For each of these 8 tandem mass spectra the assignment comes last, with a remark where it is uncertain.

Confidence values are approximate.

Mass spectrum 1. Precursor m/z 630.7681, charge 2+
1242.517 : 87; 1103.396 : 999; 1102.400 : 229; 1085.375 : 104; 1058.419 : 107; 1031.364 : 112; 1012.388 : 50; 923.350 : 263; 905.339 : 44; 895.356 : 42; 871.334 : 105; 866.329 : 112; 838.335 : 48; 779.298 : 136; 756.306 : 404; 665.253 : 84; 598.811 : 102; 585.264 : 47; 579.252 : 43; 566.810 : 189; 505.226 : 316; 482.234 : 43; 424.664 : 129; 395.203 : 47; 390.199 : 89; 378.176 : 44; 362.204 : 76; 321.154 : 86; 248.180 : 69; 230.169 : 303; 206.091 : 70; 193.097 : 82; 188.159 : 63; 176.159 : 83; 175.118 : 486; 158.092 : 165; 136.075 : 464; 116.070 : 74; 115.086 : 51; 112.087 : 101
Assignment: [+229.1629]-C[+57.0215]DC[+57.0215]NSGYR [0.99]
What each peak is:
1242.517 : 87 "none"; 1103.396 : 999 "none"; 1102.400 : 229 "none"; 1085.375 : 104 "none"; 1058.419 : 107 "none"; 1031.364 : 112 "none"; 1012.388 : 50 "none"; 923.350 : 263 "b6"; 905.339 : 44 "b6-18"; 895.356 : 42 "a6"; 871.334 : 105 "y7"; 866.329 : 112 "b5"; 838.335 : 48 "a5"; 779.298 : 136 "b4"; 756.306 : 404 "y6"; 665.253 : 84 "b3"; 598.811 : 102 "none"; 585.264 : 47 "none"; 579.252 : 43 "y5-17"; 566.810 : 189 "none"; 505.226 : 316 "b2"; 482.234 : 43 "y4"; 424.664 : 129 "none"; 395.203 : 47 "y3"; 390.199 : 89 "b1"; 378.176 : 44 "y3-17"; 362.204 : 76 "a1"; 321.154 : 86 "y2-17"; 248.180 : 69 "none"; 230.169 : 303 "intact tag"; 206.091 : 70 "none"; 193.097 : 82 "none"; 188.159 : 63 "none"; 176.159 : 83 "none"; 175.118 : 486 "y1"; 158.092 : 165 "y1-17"; 136.075 : 464 "Imm-Y"; 116.070 : 74 "none"; 115.086 : 51 "none"; 112.087 : 101 "Imm-R-17"

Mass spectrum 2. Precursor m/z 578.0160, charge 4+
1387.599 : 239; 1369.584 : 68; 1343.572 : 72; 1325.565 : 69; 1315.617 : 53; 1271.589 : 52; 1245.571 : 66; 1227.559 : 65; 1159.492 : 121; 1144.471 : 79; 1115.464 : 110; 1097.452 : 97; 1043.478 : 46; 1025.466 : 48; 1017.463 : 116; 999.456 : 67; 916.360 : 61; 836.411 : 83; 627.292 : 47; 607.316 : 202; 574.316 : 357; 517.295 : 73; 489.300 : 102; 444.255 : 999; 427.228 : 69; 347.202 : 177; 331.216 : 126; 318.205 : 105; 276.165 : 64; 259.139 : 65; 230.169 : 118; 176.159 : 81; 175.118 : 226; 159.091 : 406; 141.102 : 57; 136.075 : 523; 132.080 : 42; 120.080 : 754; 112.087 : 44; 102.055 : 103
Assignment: [+229.1629]-TWGFDGLDLDWEYPATR and a calcium ion in place of two protons (+37.947 Da), position not fixed by the fragments [0.90]
What each peak is:
1387.599 : 239 "b10"; 1369.584 : 68 "b10-18"; 1343.572 : 72 "none"; 1325.565 : 69 "none"; 1315.617 : 53 "none"; 1271.589 : 52 "none"; 1245.571 : 66 "none"; 1227.559 : 65 "none"; 1159.492 : 121 "b8"; 1144.471 : 79 "none"; 1115.464 : 110 "none"; 1097.452 : 97 "none"; 1043.478 : 46 "none"; 1025.466 : 48 "none"; 1017.463 : 116 "none"; 999.456 : 67 "none"; 916.360 : 61 "none"; 836.411 : 83 "b5"; 627.292 : 47 "none"; 607.316 : 202 "y5"; 574.316 : 357 "b3"; 517.295 : 73 "b2"; 489.300 : 102 "a2"; 444.255 : 999 "y4"; 427.228 : 69 "y4-17"; 347.202 : 177 "y3"; 331.216 : 126 "b1"; 318.205 : 105 "none"; 276.165 : 64 "y2"; 259.139 : 65 "y2-17"; 230.169 : 118 "intact tag"; 176.159 : 81 "none"; 175.118 : 226 "y1"; 159.091 : 406 "Imm-W"; 141.102 : 57 "none"; 136.075 : 523 "Imm-Y"; 132.080 : 42 "none"; 120.080 : 754 "Imm-F"; 112.087 : 44 "Imm-R-17"; 102.055 : 103 "Imm-E"

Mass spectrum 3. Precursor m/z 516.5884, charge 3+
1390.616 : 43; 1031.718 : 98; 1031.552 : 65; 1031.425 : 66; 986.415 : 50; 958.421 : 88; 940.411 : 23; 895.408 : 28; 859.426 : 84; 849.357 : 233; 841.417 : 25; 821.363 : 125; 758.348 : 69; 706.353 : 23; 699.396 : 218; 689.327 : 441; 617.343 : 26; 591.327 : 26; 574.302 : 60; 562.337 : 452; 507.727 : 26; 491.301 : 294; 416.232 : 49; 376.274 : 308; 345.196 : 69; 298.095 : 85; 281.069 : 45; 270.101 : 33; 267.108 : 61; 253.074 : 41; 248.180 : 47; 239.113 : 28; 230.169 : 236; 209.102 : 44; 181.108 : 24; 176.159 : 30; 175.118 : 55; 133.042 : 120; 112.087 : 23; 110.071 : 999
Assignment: [+229.1629]-DATGN[+0.9840]C[+57.0215]HADK[+229.1629] [0.99]
What each peak is:
1390.616 : 43 "none"; 1031.718 : 98 "none"; 1031.552 : 65 "none"; 1031.425 : 66 "none"; 986.415 : 50 "b7"; 958.421 : 88 "a7"; 940.411 : 23 "none"; 895.408 : 28 "none"; 859.426 : 84 "y5"; 849.357 : 233 "b6"; 841.417 : 25 "y5-18"; 821.363 : 125 "a6"; 758.348 : 69 "none"; 706.353 : 23 "none"; 699.396 : 218 "y4"; 689.327 : 441 "b5"; 617.343 : 26 "none"; 591.327 : 26 "none"; 574.302 : 60 "b4"; 562.337 : 452 "y3"; 507.727 : 26 "y7-17^2"; 491.301 : 294 "y2"; 416.232 : 49 "b2"; 376.274 : 308 "y1"; 345.196 : 69 "b1"; 298.095 : 85 "internal-C[+57.0215]H"; 281.069 : 45 "none"; 270.101 : 33 "internal-C[+57.0215]H-28"; 267.108 : 61 "none"; 253.074 : 41 "none"; 248.180 : 47 "none"; 239.113 : 28 "none"; 230.169 : 236 "intact tag"; 209.102 : 44 "internal-HA"; 181.108 : 24 "internal-HA-28"; 176.159 : 30 "none"; 175.118 : 55 "none"; 133.042 : 120 "Imm-C(cam)"; 112.087 : 23 "none"; 110.071 : 999 "Imm-H"

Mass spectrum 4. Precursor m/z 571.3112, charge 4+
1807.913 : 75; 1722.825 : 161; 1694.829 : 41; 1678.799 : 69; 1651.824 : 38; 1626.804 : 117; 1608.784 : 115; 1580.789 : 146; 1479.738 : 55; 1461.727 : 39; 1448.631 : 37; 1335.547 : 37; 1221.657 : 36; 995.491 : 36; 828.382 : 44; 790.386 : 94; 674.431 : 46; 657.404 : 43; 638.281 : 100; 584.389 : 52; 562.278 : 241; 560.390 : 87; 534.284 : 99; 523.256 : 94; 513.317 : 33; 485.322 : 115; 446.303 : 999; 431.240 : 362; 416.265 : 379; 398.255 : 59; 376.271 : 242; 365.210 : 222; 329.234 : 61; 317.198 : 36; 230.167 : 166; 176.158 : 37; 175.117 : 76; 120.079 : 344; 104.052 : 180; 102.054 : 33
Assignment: [+229.1629]-VSPVFEELLTPENLAK[+229.1629] with a calcium ion in place of two protons (+37.947 Da) (unlocalised) [0.40] / other [0.60]
What each peak is:
1807.913 : 75 "none"; 1722.825 : 161 "b13"; 1694.829 : 41 "a13"; 1678.799 : 69 "none"; 1651.824 : 38 "none"; 1626.804 : 117 "none"; 1608.784 : 115 "b12"; 1580.789 : 146 "a12"; 1479.738 : 55 "b11"; 1461.727 : 39 "b11-18"; 1448.631 : 37 "none"; 1335.547 : 37 "none"; 1221.657 : 36 "none"; 995.491 : 36 "none"; 828.382 : 44 "none"; 790.386 : 94 "none"; 674.431 : 46 "y4"; 657.404 : 43 "y4-17"; 638.281 : 100 "none"; 584.389 : 52 "none"; 562.278 : 241 "none"; 560.390 : 87 "y3"; 534.284 : 99 "none"; 523.256 : 94 "none"; 513.317 : 33 "b3"; 485.322 : 115 "a3"; 446.303 : 999 "none"; 431.240 : 362 "none"; 416.265 : 379 "b2"; 398.255 : 59 "b2-18"; 376.271 : 242 "y1"; 365.210 : 222 "none"; 329.234 : 61 "b1"; 317.198 : 36 "none"; 230.167 : 166 "intact tag"; 176.158 : 37 "none"; 175.117 : 76 "none"; 120.079 : 344 "Imm-F"; 104.052 : 180 "none"; 102.054 : 33 "Imm-E"

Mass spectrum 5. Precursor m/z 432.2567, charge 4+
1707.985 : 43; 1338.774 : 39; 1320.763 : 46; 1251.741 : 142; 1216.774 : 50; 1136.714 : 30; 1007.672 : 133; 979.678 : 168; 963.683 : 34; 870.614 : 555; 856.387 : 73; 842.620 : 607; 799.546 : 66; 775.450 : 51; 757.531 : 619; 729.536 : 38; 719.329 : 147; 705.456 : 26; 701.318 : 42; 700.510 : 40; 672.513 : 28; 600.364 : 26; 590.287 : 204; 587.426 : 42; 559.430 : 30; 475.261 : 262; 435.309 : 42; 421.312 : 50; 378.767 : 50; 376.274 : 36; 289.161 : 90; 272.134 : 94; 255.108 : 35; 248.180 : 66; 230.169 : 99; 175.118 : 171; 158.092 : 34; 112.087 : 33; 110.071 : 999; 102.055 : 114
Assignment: [+229.1629]-K[+229.1629]LGIHEDSVNR [0.99]
What each peak is:
1707.985 : 43 "none"; 1338.774 : 39 "b8"; 1320.763 : 46 "b8-18"; 1251.741 : 142 "b7"; 1216.774 : 50 "none"; 1136.714 : 30 "b6"; 1007.672 : 133 "b5"; 979.678 : 168 "a5"; 963.683 : 34 "none"; 870.614 : 555 "b4"; 856.387 : 73 "y7"; 842.620 : 607 "a4"; 799.546 : 66 "none"; 775.450 : 51 "none"; 757.531 : 619 "b3"; 729.536 : 38 "a3"; 719.329 : 147 "y6"; 705.456 : 26 "none"; 701.318 : 42 "y6-18"; 700.510 : 40 "b2"; 672.513 : 28 "a2"; 600.364 : 26 "none"; 590.287 : 204 "y5"; 587.426 : 42 "b1"; 559.430 : 30 "a1"; 475.261 : 262 "y4"; 435.309 : 42 "none"; 421.312 : 50 "none"; 378.767 : 50 "none"; 376.274 : 36 "none"; 289.161 : 90 "y2"; 272.134 : 94 "y2-17"; 255.108 : 35 "none"; 248.180 : 66 "none"; 230.169 : 99 "intact tag"; 175.118 : 171 "y1"; 158.092 : 34 "y1-17"; 112.087 : 33 "Imm-R-17"; 110.071 : 999 "Imm-H"; 102.055 : 114 "Imm-E"

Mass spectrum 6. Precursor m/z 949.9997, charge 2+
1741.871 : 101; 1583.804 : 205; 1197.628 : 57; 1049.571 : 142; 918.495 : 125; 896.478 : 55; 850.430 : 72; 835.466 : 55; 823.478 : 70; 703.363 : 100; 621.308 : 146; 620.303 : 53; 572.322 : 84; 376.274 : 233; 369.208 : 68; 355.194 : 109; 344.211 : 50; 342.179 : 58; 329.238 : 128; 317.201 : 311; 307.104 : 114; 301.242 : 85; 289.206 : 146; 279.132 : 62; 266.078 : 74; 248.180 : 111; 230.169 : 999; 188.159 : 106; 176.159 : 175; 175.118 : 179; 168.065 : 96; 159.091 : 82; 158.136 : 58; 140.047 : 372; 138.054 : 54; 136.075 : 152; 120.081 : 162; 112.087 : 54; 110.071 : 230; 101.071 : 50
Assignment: [+229.1629]-SPASMFPEGPPGIIGGR [0.85] / other [0.15]
What each peak is:
1741.871 : 101 "none"; 1583.804 : 205 "none"; 1197.628 : 57 "none"; 1049.571 : 142 "y11"; 918.495 : 125 "none"; 896.478 : 55 "none"; 850.430 : 72 "b6"; 835.466 : 55 "none"; 823.478 : 70 "y9"; 703.363 : 100 "b5"; 621.308 : 146 "none"; 620.303 : 53 "none"; 572.322 : 84 "b4"; 376.274 : 233 "none"; 369.208 : 68 "none"; 355.194 : 109 "none"; 344.211 : 50 "none"; 342.179 : 58 "none"; 329.238 : 128 "none"; 317.201 : 311 "b1"; 307.104 : 114 "none"; 301.242 : 85 "none"; 289.206 : 146 "a1"; 279.132 : 62 "none"; 266.078 : 74 "none"; 248.180 : 111 "none"; 230.169 : 999 "intact tag"; 188.159 : 106 "none"; 176.159 : 175 "none"; 175.118 : 179 "y1"; 168.065 : 96 "none"; 159.091 : 82 "none"; 158.136 : 58 "none"; 140.047 : 372 "none"; 138.054 : 54 "none"; 136.075 : 152 "none"; 120.081 : 162 "Imm-F"; 112.087 : 54 "Imm-R-17"; 110.071 : 230 "none"; 101.071 : 50 "none"

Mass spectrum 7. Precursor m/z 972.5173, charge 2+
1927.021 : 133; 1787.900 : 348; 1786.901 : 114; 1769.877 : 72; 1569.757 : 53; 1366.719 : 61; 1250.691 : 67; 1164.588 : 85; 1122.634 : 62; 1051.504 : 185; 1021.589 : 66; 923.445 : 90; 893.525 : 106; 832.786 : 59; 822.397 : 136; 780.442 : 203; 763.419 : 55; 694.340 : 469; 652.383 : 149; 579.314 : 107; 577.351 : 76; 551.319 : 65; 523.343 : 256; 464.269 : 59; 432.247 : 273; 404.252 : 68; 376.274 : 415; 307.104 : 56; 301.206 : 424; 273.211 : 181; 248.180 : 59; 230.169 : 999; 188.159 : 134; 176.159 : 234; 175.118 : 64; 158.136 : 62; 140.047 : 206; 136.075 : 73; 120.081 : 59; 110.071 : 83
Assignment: [+229.1629]-AMFDQTQIQEFK[+229.1629] [0.99]
What each peak is:
1927.021 : 133 "none"; 1787.900 : 348 "none"; 1786.901 : 114 "none"; 1769.877 : 72 "none"; 1569.757 : 53 "none"; 1366.719 : 61 "none"; 1250.691 : 67 "y8"; 1164.588 : 85 "b8"; 1122.634 : 62 "y7"; 1051.504 : 185 "b7"; 1021.589 : 66 "y6"; 923.445 : 90 "b6"; 893.525 : 106 "y5"; 832.786 : 59 "none"; 822.397 : 136 "b5"; 780.442 : 203 "y4"; 763.419 : 55 "y4-17"; 694.340 : 469 "b4"; 652.383 : 149 "y3"; 579.314 : 107 "b3"; 577.351 : 76 "none"; 551.319 : 65 "a3"; 523.343 : 256 "y2"; 464.269 : 59 "none"; 432.247 : 273 "b2"; 404.252 : 68 "a2"; 376.274 : 415 "y1"; 307.104 : 56 "none"; 301.206 : 424 "b1"; 273.211 : 181 "a1"; 248.180 : 59 "none"; 230.169 : 999 "intact tag"; 188.159 : 134 "none"; 176.159 : 234 "none"; 175.118 : 64 "none"; 158.136 : 62 "none"; 140.047 : 206 "none"; 136.075 : 73 "none"; 120.081 : 59 "Imm-F"; 110.071 : 83 "none"

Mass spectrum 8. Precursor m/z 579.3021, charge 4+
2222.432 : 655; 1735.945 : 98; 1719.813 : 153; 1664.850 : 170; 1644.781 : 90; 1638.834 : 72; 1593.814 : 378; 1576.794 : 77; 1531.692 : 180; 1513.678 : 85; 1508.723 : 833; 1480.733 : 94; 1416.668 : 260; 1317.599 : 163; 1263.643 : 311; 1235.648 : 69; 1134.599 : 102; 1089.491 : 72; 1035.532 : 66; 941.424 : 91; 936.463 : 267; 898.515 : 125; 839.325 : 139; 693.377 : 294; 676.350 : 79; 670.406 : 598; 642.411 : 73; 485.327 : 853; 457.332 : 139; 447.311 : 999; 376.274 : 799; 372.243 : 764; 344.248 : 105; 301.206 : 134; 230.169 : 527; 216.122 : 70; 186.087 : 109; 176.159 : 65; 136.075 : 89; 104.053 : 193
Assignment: [+229.1629]-AAIANLDVVEMNLDMAK[+229.1629] with a calcium ion in place of two protons (+37.947 Da) (unlocalised) [0.90]
What each peak is:
2222.432 : 655 "none"; 1735.945 : 98 "none"; 1719.813 : 153 "b14-17"; 1664.850 : 170 "none"; 1644.781 : 90 "y12"; 1638.834 : 72 "none"; 1593.814 : 378 "none"; 1576.794 : 77 "none"; 1531.692 : 180 "y11"; 1513.678 : 85 "y11-18"; 1508.723 : 833 "b12"; 1480.733 : 94 "a12"; 1416.668 : 260 "y10"; 1317.599 : 163 "y9"; 1263.643 : 311 "b10"; 1235.648 : 69 "a10"; 1134.599 : 102 "none"; 1089.491 : 72 "none"; 1035.532 : 66 "none"; 941.424 : 91 "none"; 936.463 : 267 "none"; 898.515 : 125 "b7"; 839.325 : 139 "none"; 693.377 : 294 "y4"; 676.350 : 79 "y4-17"; 670.406 : 598 "b5"; 642.411 : 73 "a5"; 485.327 : 853 "b3"; 457.332 : 139 "a3"; 447.311 : 999 "y2"; 376.274 : 799 "y1"; 372.243 : 764 "b2"; 344.248 : 105 "a2"; 301.206 : 134 "b1"; 230.169 : 527 "intact tag"; 216.122 : 70 "none"; 186.087 : 109 "internal-AN"; 176.159 : 65 "none"; 136.075 : 89 "none"; 104.053 : 193 "Imm-M"

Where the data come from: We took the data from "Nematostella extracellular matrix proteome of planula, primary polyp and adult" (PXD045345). This one is from Nematostella vectensis. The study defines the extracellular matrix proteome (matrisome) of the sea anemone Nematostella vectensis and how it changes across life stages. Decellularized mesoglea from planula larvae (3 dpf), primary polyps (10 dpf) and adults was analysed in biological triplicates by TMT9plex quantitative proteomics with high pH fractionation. The protease here was trypsin. Recorded on Q Exactive.